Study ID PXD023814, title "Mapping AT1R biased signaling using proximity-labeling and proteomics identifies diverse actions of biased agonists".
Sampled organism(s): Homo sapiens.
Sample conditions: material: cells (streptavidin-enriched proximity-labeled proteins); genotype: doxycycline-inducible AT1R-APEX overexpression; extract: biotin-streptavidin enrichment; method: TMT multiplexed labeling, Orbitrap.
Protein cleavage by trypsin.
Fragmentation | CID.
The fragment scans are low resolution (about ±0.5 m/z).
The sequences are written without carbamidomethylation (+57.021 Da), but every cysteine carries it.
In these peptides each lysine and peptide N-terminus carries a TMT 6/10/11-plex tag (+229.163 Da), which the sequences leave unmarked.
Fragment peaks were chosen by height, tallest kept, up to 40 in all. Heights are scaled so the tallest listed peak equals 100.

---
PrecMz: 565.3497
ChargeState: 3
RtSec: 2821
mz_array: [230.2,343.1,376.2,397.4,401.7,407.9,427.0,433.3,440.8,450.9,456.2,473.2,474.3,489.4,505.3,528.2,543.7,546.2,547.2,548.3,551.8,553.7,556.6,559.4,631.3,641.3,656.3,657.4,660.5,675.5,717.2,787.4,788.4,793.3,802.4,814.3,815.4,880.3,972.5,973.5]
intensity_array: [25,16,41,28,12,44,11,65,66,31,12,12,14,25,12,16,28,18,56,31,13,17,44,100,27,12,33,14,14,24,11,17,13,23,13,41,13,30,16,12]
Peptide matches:
- ISLLHSPGNIGK - 99%
Mods: only the fixed ones; Calculated mass: 1693.0292 Da; Error: -1.2 ppm; Bonds covered: 8 of 11; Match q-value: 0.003; Cleavage: one end was not made by the enzyme
Matched peaks: b1 (343.1) | y1 (376.2) | b5^2+ (397.4) | y6^2+ (407.9) | y2 (433.3) | b6^2+ (440.8) | y7^2+ (450.9) | b7^2+ (489.4) | y3-H2O (528.2) | y3 (546.2) | prec-H2O^3+ (559.4) | b10^2+ (631.3) | b4 (656.3) | b4 M+1 (657.4) | y5 (717.2) | b5 (793.3) | y6 (814.3) | y6 M+1 (815.4) | b6 (880.3)